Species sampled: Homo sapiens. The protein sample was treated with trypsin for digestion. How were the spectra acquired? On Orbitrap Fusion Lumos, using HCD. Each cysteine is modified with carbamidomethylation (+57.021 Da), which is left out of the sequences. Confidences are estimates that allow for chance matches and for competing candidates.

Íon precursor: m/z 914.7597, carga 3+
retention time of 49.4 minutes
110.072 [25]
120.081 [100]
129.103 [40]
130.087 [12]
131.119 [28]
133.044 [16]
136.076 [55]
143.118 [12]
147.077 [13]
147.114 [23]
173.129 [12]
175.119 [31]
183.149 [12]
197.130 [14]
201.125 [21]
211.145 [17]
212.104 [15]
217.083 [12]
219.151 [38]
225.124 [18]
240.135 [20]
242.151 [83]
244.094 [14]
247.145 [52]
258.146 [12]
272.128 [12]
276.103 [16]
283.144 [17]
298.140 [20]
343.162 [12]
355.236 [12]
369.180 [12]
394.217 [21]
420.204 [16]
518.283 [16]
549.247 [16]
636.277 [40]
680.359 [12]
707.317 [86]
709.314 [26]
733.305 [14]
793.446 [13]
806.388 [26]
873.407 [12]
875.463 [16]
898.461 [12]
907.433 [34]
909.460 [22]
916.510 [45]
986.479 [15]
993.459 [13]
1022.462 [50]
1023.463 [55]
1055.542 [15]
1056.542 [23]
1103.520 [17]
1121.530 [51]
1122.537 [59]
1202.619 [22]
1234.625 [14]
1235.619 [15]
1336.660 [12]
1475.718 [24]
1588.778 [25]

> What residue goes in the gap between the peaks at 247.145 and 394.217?
Peak-to-peak difference 147.072; matches phenylalanine (F), residue mass 147.068.

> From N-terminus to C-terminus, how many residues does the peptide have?
Residues: 23.

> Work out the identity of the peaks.
175.119: y1, 420.204: y3, 549.247: y4, 636.277: y5, 707.317: y6, 806.388: y7, 907.433: y8, 1022.462: y9, 1121.530: y10, 1234.625: y11, 247.145: b2, 394.217: b3, 1103.520: y10-H2O, 219.151: a2, 240.135: VAS-H2O internal, 258.146: VAS internal, 120.081: Imm-F, 133.044: Imm-C(cam), 136.076: Imm-Y, 1023.463: y9 M+1, 1122.537: y10 M+1, 1235.619: y11 M+1

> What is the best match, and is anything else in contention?
VFFYNSPTYCQTIVDTVASEMNR, 99%

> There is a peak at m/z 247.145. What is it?
The signal at m/z 247.145 is annotated b2: the first 2 residues (VF), charge 1+.

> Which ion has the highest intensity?
The peak at m/z 120.081 is Imm-F: the immonium ion of phenylalanine.

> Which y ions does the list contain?
y1, y3, y4, y5, y6, y7, y8, y9, y10 and y11.